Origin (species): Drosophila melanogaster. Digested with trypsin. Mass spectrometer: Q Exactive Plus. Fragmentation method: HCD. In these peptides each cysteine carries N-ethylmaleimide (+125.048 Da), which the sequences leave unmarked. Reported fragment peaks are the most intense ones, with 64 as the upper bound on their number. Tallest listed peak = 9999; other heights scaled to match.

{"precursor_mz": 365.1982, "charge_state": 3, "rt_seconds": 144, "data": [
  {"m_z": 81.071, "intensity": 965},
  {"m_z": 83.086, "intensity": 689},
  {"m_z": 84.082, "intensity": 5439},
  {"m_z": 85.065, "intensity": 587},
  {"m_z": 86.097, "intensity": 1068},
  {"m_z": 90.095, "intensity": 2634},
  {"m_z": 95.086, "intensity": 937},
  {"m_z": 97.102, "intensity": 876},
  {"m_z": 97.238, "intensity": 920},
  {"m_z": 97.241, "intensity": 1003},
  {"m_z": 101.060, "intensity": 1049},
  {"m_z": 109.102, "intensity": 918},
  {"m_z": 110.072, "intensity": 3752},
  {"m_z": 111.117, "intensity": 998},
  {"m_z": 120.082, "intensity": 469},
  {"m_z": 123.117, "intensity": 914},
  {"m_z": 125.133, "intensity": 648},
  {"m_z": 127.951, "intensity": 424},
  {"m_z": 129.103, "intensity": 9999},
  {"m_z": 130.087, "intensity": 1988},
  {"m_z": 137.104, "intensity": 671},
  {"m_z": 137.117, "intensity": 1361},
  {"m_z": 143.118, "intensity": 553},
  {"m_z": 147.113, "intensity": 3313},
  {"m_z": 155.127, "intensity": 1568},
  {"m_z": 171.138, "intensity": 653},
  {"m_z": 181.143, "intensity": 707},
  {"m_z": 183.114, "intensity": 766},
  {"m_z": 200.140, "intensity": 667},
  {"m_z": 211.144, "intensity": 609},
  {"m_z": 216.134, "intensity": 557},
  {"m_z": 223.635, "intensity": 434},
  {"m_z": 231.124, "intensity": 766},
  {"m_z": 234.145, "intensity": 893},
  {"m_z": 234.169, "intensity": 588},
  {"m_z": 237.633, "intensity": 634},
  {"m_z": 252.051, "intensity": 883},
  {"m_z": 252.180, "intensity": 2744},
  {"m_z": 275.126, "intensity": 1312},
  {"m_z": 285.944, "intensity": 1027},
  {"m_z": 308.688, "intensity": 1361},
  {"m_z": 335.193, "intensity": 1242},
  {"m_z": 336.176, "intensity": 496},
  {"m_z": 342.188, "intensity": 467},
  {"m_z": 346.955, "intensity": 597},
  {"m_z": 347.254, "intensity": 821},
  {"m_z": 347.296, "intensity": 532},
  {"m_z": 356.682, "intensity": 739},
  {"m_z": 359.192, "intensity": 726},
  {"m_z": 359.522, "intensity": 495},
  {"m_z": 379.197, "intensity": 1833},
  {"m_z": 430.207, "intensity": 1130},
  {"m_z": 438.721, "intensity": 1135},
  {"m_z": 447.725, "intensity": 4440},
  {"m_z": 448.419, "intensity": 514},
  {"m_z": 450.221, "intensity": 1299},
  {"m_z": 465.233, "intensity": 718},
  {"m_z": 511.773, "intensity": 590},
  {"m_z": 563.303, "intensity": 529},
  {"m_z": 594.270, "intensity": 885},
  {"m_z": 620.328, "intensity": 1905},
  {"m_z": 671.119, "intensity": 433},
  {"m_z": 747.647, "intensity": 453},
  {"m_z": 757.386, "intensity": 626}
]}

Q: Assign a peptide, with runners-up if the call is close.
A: AKHHGIDTSK
Estimated confidence: secure, 99%

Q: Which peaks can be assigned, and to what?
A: 147.113 (y1), 234.145 (y2), 335.193 (y3), 450.221 (y4), 563.303 (y5), 620.328 (y6), 757.386 (y7), 379.197 (y7++), 447.725 (y8++), 511.773 (y9++), 200.140 (b2), 237.633 (b4++), 129.103 (y1-H2O), 130.087 (y1-NH3), 216.134 (y2-H2O), 438.721 (y8-H2O++), 183.114 (b2-NH3), 465.233 (b9-H2O++), 359.192 (prec-H2O+++), 359.522 (prec-NH3+++), 84.082 (Imm-K-NH3), 86.097 (Imm-L/I), 110.072 (Imm-H)

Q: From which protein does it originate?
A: Aspartate--tRNA ligase, cytoplasmic (AspRS, Q9XYM1), residues 472 to 481.